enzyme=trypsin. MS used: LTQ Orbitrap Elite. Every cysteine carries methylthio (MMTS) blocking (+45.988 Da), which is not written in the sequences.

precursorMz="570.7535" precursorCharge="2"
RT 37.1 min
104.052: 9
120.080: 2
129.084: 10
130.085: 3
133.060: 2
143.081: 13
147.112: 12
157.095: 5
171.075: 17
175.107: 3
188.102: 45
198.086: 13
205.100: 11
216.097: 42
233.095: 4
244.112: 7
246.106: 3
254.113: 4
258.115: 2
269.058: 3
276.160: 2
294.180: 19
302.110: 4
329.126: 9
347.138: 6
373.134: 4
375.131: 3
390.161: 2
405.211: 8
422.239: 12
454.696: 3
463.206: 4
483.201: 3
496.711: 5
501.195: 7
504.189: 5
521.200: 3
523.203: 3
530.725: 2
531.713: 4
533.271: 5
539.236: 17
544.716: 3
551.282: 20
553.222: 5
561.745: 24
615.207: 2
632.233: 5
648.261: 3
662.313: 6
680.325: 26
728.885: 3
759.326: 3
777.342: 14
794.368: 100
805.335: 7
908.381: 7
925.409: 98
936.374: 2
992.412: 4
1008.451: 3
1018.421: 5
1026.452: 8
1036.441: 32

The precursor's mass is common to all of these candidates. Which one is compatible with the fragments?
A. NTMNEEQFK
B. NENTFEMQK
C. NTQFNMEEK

Best fit: A
Compare the matched b and y ions: 11 for A, 2 for B and 6 for C.

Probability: 0.99
Assigned peaks:
- y6, 794.37
- y7, 925.41
- a2, 188.10
- b2, 216.10
- y5, 680.33
- precursor-H2O++, 561.75
- y4, 551.28
- y2, 294.18
- y6-NH3, 777.34
- b2-H2O, 198.09
- y3, 422.24
- y1, 147.11
- int. TM-CO, 205.10
- b3-H2O, 329.13
- immonium M, 104.05
- y8, 1026.45
- y3-NH3, 405.21
- int. NEEQ, 501.20
- y7-NH3, 908.38
- y5-H2O, 662.31
- b3, 347.14
- y4-H2O, 533.27
- int. NEE, 373.13
- int. TM, 233.10
- y7++, 463.21
- y7-NH3++, 454.70
- y1-NH3, 130.09
- int. MNE, 375.13
- y8-H2O, 1008.45
- immonium F, 120.08